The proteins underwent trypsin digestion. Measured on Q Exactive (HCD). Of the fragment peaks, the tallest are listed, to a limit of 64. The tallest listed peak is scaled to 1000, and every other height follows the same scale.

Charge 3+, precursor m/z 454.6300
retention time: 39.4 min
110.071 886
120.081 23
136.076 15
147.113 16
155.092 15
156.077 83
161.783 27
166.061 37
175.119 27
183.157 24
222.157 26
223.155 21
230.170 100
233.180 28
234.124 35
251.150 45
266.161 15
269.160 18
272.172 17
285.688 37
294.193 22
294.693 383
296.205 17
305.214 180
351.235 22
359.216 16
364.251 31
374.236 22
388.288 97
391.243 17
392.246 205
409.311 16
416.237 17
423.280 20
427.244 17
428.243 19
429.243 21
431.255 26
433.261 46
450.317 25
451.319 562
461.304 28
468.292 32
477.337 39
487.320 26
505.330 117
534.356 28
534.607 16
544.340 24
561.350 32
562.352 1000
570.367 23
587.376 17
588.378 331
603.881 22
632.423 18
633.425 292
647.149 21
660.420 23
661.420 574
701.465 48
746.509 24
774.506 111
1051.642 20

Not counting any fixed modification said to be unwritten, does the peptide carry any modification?
Yes; a TMTpro tag on the N-terminus and a TMTpro tag on K7.

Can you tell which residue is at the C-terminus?
Lysine [K].

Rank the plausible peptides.
[+304.2071]-SLGVIHK[+304.2071] (confidence 0.99)

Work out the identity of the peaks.
451.319 y1 | 588.378 y2 | 294.693 y2 2+ | 701.465 y3 | 351.235 y3 2+ | 392.246 b1 | 505.330 b2 | 562.352 b3 | 661.420 b4 | 774.506 b5 | 570.367 y2-H2O | 487.320 b2-H2O | 544.340 b3-H2O | 364.251 a1 | 477.337 a2 | 534.356 a3 | 633.425 a4 | 746.509 a5 | 223.155 int(IH-CO) | 251.150 int(IH) | 110.071 imm. H | 305.214 cleaved tag

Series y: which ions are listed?
y1, y2 and y3.

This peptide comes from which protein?
26S proteasome non-ATPase regulatory subunit 1 (PSMD1, Q99460), residues 407 to 413.

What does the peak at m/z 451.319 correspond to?
Ion y1 is the peak at m/z 451.319: the last residue (K), charge 1+.

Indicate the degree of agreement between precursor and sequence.
m/z calculated: 454.6302. Resulting error: -0.4 ppm.